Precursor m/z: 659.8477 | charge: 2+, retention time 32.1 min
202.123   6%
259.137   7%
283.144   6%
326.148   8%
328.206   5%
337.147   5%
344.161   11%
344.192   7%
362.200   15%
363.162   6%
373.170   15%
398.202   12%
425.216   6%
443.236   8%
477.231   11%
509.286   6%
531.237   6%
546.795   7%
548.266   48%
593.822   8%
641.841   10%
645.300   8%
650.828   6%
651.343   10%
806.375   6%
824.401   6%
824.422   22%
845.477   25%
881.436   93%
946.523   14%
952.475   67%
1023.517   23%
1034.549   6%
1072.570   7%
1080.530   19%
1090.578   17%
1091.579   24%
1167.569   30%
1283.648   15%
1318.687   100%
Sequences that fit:
1. DLGSTIEEAQKK (confidence 0.90)
Modified residues: none
Calculated monoisotopic mass: 1317.6776 Da
Precursor error: +2.5 ppm
Matched intensity: 28%
Bond coverage: 3 of 11
Taxon: Flavobacterium johnsoniae
Residues the ladder does not order: D1-L2, G3-S4, I6-K12
Ions assigned:
845.477: y7
946.523: y8
1090.578: y10
373.170: b4
1072.570: y10-H2O
593.822: y11-NH3²⁺
650.828: precursor-H2O²⁺
651.343: precursor-NH3²⁺
1318.687: precursor

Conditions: The sample was prepared from Flavobacterium johnsoniae. Sample details: medium: CYE medium. The protease here was trypsin. Instrument for these spectra: timsTOF Pro.